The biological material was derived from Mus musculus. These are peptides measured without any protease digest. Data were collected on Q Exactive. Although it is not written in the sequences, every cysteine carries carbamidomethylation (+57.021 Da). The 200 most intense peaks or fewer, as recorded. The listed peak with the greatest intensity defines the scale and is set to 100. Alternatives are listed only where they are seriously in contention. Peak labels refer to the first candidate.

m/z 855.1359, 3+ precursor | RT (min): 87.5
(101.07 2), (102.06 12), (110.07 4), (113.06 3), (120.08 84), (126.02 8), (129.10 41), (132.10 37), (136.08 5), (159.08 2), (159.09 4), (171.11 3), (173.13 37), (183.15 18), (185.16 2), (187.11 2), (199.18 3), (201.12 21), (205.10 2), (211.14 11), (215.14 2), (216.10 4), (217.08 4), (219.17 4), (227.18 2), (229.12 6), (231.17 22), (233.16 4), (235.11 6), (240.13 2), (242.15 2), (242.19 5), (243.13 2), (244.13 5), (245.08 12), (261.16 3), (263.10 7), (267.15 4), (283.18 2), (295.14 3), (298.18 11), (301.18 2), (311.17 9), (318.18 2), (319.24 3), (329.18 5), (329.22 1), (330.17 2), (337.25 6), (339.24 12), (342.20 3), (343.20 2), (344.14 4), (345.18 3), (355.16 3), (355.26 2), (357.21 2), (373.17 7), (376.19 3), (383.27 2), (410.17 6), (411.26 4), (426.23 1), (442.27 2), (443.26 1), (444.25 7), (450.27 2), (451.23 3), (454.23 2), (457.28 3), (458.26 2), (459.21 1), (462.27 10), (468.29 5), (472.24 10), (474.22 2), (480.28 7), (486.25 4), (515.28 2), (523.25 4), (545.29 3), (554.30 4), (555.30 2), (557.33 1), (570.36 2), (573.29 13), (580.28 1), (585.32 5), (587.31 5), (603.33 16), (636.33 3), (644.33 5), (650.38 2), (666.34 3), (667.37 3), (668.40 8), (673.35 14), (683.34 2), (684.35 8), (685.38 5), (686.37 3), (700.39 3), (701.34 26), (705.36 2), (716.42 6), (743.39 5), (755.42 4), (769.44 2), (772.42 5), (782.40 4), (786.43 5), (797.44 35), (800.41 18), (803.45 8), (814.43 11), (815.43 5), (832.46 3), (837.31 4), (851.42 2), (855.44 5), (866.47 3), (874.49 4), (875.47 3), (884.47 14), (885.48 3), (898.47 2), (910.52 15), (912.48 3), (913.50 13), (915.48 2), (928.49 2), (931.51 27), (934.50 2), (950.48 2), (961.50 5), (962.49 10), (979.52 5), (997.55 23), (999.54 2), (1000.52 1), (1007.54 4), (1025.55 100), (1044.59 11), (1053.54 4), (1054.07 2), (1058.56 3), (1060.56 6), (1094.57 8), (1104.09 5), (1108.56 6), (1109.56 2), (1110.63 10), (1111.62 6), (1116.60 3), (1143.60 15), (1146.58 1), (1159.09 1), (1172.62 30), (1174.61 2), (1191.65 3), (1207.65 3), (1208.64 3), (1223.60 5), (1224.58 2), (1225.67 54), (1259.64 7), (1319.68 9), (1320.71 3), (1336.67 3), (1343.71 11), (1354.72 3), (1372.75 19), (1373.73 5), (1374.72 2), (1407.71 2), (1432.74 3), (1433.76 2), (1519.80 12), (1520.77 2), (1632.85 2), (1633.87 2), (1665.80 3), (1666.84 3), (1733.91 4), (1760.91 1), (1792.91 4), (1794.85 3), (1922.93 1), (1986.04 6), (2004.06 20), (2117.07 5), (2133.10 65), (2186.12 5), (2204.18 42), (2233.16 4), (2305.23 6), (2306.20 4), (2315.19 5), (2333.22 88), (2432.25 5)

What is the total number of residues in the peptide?
23 amino acid residues.

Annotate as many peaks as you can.
132.10 [y(1) +L]; 231.17 [y(2) +V]; 603.33 [y(5) +KDE]; 716.42 [y(6) +L]; 803.45 [y(7) +S]; 874.49 [y(8) +A]; 931.51 [y(9) +G]; 1044.59 [y(10) +L]; 201.12 [b(2) +SL]; 298.18 [b(3) +P]; 411.26 [b(4) +I]; 668.40 [b(6) +KE]; 755.42 [b(7) +S]; 884.47 [b(8) +E]; 997.55 [b(9) +I]; 1225.67 [b(11) +ID]; 1519.80 [b(13) +FF]; 2204.18 [b(20)]; 2333.22 [b(21) +E]; 342.20 [y(3)-H2O]; 585.32 [y(5)-H2O]; 913.50 [y(9)-H2O]; 1320.71 [y(12)-H2O]; 866.47 [b(8)-H2O]; 1207.65 [b(11)-H2O]; 1208.64 [b(11)-NH3]; 1354.72 [b(12)-H2O]; 915.48 [b(17)-H2O++]; 173.13 [a(2)]; 383.27 [a(4)]; 2305.23 [a(21)]; 159.08 [int(AS)]; 171.11 [int(LG)]; 183.15 [int(LP-CO)]; 199.18 [int(II-CO)]; 211.14 [int(LP)]; 215.14 [int(EI-CO)]; 216.10 [int(GAS)]; 217.08 [int(ES)]; 227.18 [int(II)]; 229.12 [int(ID)]; 233.16 [int(FL-CO)]; 235.11 [int(DF-CO)]; 242.15 [int(LGA)]; 242.19 [int(IK)]; 243.13 [int(EI)]; 244.13 [int(KD)]; 245.08 [int(DE)]; 261.16 [int(FL)]; 263.10 [int(DF)]; 267.15 [int(FF-CO)]; 295.14 [int(FF)]; 318.18 [int(FLG)]; 329.18 [int(LGAS)]; 329.22 [int(SLK)]; 330.17 [int(SEI)]; 339.24 [int(PIK)]; 344.14 [int(DEV)]; 345.18 [int(KES)]; 355.16 [int(KDE-H2O)]; 357.21 [int(LKD)]; 373.17 [int(KDE)]; 376.19 [int(IDF)]; 410.17 [int(DFF)]; 444.25 [int(SLKD)]; 458.26 [int(IKES)]; 459.21 [int(ESEI)]; 472.24 [int(KDEV)]; 474.22 [int(KESE)]; 486.25 [int(LKDE)]; 523.25 [int(IDFF)]; 684.35 [int(PIKESE)]; 102.06 [Imm-E]; 120.08 [Imm-F]; 885.48 [b(8) iso1]

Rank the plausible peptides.
SLPIKESEIIDFFLGASLKDEVL (0.99)

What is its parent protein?
Small ribosomal subunit protein uS5 (Rps2, P25444), residues 85 to 107.

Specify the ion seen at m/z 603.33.
The peak at m/z 603.33 belongs to y(5), i.e. the last 5 residues (KDEVL), charge 1+.

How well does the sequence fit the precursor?
+1.0 ppm, based on a calculated m/z of 855.1350.